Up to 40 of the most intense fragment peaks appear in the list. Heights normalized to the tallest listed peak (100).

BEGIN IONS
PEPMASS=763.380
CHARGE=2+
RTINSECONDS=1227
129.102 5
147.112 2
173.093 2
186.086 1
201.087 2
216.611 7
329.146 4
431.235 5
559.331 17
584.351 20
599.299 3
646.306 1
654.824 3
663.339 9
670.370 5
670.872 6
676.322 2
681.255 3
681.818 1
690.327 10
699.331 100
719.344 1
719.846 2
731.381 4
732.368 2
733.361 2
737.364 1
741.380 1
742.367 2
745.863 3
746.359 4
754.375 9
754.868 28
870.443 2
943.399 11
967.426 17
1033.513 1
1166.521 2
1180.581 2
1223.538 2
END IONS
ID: AEQFYRGDAQGRK - 99%
Molecular formula: C65H100N22O21 | Theoretical neutral mass: 1524.7433 Da | Explained intensity: 41% | Bond coverage: 7 of 12 | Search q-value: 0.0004 | Organism: Mus musculus | Precursor neutral mass: 1524.745 Da | Order not fixed by the main ion series: A1-E2, F4-R6, G7-D8, A9-Q10
What each peak is: y1 (147.112), y5 (559.331), y7 (731.381), y11++ (663.339), b2 (201.087), b3 (329.146), b8 (967.426), b10 (1166.521), b11 (1223.538), b12++ (690.327), y1-H2O (129.102), y8-NH3 (870.443), y9-NH3 (1033.513), y10-NH3 (1180.581), y11-NH3++ (654.824), y12-NH3++ (719.344), b12-NH3++ (681.818), a2 (173.093), parent-H2O++ (754.375), parent-NH3++ (754.868), y12-NH3++ isotope (719.846)

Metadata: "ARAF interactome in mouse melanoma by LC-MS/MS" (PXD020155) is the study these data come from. Biological source: Mus musculus. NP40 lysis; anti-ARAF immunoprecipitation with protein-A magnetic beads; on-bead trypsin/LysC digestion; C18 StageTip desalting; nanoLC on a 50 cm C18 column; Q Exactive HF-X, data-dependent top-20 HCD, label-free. Sample details: strain: NRAS-mutated mouse melanoma cells; material: cultured melanoma cells; medium: HAM F-12 with 10% fetal bovine serum; extract: anti-ARAF immunoprecipitation, on-bead tryptic digest. Enzyme used for proteolysis: trypsin. Fragmentation was carried out by HCD, with Q Exactive HF-X as the instrument.